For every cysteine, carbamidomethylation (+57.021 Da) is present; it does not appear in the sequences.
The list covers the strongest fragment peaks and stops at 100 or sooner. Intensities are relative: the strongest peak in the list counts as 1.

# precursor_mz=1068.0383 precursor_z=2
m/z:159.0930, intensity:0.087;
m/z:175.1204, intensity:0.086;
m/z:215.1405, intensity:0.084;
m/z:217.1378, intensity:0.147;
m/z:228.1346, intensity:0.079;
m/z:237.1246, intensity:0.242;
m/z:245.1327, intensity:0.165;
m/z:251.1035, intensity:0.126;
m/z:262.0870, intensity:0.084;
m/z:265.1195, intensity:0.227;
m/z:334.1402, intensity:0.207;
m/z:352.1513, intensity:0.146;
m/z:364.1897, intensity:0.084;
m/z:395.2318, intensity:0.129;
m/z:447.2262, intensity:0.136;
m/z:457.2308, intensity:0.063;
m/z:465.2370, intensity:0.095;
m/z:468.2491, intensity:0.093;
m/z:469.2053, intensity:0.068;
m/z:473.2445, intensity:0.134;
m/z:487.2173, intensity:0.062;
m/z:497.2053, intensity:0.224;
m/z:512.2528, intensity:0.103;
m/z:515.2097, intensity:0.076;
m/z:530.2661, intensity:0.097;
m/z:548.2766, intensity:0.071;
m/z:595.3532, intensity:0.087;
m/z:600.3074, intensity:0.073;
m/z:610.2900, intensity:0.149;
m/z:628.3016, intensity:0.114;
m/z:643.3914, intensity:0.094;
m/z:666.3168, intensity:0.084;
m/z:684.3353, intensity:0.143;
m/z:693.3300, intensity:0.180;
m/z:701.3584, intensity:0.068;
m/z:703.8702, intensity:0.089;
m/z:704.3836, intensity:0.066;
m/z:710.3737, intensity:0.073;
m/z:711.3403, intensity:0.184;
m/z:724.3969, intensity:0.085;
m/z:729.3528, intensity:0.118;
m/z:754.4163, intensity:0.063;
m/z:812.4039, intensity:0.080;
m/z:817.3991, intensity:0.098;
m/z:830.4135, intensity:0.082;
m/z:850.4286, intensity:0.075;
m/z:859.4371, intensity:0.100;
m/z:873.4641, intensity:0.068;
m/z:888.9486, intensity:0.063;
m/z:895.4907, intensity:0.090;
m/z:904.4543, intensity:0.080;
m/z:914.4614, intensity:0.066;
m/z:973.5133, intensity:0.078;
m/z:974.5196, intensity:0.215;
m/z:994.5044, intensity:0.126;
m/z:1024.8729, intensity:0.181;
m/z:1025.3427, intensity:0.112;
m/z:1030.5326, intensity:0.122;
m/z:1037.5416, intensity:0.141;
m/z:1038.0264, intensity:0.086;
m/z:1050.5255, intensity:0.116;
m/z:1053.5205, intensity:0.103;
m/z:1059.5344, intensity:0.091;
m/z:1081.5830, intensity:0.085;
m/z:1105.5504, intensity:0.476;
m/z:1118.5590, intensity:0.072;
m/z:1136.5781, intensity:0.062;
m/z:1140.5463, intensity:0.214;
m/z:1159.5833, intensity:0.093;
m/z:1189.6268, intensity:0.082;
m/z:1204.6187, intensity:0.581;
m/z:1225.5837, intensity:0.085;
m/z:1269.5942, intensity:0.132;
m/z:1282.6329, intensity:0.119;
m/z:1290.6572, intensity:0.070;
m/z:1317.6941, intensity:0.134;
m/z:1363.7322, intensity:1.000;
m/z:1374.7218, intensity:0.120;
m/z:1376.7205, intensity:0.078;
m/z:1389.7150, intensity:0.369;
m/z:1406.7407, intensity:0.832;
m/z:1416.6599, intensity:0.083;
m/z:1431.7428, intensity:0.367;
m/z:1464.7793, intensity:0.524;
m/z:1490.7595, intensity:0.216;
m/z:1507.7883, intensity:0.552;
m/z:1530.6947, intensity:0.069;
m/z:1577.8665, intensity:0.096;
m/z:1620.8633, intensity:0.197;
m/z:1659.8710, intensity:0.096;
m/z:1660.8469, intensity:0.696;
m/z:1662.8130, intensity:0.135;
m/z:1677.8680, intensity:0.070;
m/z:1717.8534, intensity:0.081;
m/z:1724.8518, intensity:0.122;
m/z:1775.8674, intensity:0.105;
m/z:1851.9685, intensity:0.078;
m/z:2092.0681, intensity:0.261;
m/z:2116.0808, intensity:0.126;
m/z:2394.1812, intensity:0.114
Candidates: {"TYSYLTPDLWK[+43.0058]ETVFTK": 0.90}
Molecular formula: C101H147N21O30
Protein match: Small ribosomal subunit protein uS5 (RPS2, P15880)
Residues: 247-263
Measured neutral mass: 2134.062 Da
Annotation:
mz,ion
159.09,immonium W
237.12,a2
265.12,b2
334.14,b3-H2O
352.15,b3
364.19,int(SYL)
395.23,y3
465.24,int(SYLT)
497.21,b4-H2O
512.25,int(PDLW)
515.21,b4
595.35,y5
600.31,a5
610.29,b5-H2O
628.30,b5
701.36,a6
703.87,y11++
711.34,b6-H2O
724.40,y6
729.35,b6
812.40,b13-H2O++
895.49,y7
1059.53,p-NH3++
1081.58,y8
1389.72,y11-NH3
1406.74,y11
1490.76,y12-NH3
1507.79,y12
1620.86,y13

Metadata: Sample source (organism): Homo sapiens. The enzyme used for digestion was trypsin. MS instrument: Orbitrap Exploris 480. Peaks come from MaxQuant's processed lists, in which most multiply charged fragments are given as 1+.